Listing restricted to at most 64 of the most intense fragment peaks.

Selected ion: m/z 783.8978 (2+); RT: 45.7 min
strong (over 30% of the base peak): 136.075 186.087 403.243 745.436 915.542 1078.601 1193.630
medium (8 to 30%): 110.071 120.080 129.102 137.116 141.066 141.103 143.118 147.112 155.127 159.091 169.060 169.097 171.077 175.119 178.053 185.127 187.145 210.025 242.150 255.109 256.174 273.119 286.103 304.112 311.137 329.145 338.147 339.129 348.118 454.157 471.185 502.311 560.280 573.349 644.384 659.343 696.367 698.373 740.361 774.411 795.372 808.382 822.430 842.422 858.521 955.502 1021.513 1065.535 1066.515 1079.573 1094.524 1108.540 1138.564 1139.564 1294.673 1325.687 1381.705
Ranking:
1. ANSTDYGLTAAVFTK(+8.01), near certain, 99%
Modifications: a heavy SILAC label on K15 | Molecular formula: C63[13C]6H107N15[15N]2O24 | Precursor mass error: -0.4 ppm | Cleavages seen: 13 of 14 | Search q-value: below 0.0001 | From protein: Retinaldehyde dehydrogenase 3 (ALDH1A3, P47895) | Location: 432-446 | Protein's organism: Homo sapiens
Marked peaks: [(155.127, "y1 +K(+8.01)"), (256.174, "y2 +T"), (403.243, "y3 +F"), (502.311, "y4 +V"), (573.349, "y5 +A"), (644.384, "y6 +A"), (745.436, "y7 +T"), (858.521, "y8 +L"), (915.542, "y9 +G"), (1078.601, "y10 +Y"), (1193.630, "y11 +D"), (1294.673, "y12 +T"), (1381.705, "y13 +S"), (186.087, "b2 +AN"), (273.119, "b3 +S"), (137.116, "y1-H2O"), (169.060, "b2-NH3"), (255.109, "b3-H2O"), (471.185, "b5-H2O"), (242.150, "int(AAV)"), (286.103, "int(STD-H2O)"), (304.112, "int(STD)"), (120.080, "immonium F"), (136.075, "immonium Y")]

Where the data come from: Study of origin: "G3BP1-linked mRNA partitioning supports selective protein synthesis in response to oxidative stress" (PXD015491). Material from Homo sapiens was analysed. Experimental condition: strain: PC-3; material: cells; extract: streptavidin pull-down of APEX-biotinylated proteins; silac mix: light empty-vector APEX control and heavy APEX-G3BP1. Cleaved with trypsin. Instrument: Orbitrap Fusion Lumos, HCD.